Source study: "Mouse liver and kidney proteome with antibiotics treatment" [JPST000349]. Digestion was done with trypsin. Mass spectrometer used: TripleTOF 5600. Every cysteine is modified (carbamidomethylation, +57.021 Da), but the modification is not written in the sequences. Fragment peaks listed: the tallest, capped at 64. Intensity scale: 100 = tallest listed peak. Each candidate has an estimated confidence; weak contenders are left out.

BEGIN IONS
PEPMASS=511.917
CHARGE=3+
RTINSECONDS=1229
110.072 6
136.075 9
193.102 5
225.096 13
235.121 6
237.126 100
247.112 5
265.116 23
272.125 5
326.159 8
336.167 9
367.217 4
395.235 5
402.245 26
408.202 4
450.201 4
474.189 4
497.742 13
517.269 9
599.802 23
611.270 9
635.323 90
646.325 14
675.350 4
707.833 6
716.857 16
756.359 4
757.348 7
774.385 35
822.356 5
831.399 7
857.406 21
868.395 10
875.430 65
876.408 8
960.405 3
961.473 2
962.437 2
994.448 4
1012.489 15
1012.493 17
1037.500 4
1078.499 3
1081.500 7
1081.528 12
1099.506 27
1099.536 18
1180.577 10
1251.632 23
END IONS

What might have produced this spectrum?
1. TYAVSHTQEDLNR (0.99)

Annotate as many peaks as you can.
{"402.245": "y3", "517.269": "y4", "646.325": "y5", "774.385": "y6", "875.430": "y7", "1012.489": "y8", "1099.506": "y9", "599.802": "y10(2+)", "635.323": "y11(2+)", "716.857": "y12(2+)", "265.116": "b2", "756.359": "y6-H2O", "757.348": "y6-NH3", "857.406": "y7-H2O", "497.742": "y8-H2O(2+)", "1081.500": "y9-H2O", "1180.577": "y10-H2O", "1251.632": "y11-H2O", "707.833": "y12-H2O(2+)", "247.112": "b2-H2O", "237.126": "a2", "474.189": "int. TQED", "110.072": "immonium H", "136.075": "immonium Y"}

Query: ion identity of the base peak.
It is a2 at m/z 237.126: the first 2 residues (TY), charge 1+, minus CO.

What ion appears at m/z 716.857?
m/z 716.857: y12(2+), the last 12 residues (YAVSHTQEDLNR), charge 2+.

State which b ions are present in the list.
b2.